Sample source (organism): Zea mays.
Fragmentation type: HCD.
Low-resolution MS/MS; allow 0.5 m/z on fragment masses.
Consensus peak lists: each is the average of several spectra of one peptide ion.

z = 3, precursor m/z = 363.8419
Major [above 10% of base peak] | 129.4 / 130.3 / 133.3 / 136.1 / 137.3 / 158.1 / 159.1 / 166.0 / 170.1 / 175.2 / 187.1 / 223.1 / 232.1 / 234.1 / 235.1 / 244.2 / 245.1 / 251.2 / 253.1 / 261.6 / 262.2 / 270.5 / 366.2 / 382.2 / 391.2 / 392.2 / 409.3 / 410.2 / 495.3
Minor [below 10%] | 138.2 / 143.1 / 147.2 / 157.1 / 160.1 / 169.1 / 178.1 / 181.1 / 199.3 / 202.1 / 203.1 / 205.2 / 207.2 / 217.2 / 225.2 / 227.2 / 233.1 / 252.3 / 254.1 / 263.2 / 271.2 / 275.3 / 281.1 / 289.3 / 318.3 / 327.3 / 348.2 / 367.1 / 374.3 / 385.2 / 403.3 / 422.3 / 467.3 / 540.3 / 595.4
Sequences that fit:
1. IHDEWFSR - near certain, 99%
PTMs: none | Chemical formula: C50H68N14O14 | Intensity explained: 52% | Bonds covered: 6 of 7 | Residues whose order the peaks leave open: I1-H2
Peak annotations:
m/z 157.1: y1-H2O+
m/z 158.1: y1-NH3+
m/z 159.1: Imm-W
m/z 175.2: y1+
m/z 205.2: y3++
m/z 223.1: a2+
m/z 244.2: y2-H2O+
m/z 245.1: y2-NH3+
m/z 251.2: b2+
m/z 262.2: y2+
m/z 348.2: b3-H2O+
m/z 366.2: b3+
m/z 367.1: b3+ M+1
m/z 391.2: y3-H2O+
m/z 392.2: y3-NH3+
m/z 409.3: y3+
m/z 410.2: y3+ M+1
m/z 495.3: b4+
m/z 595.4: y4+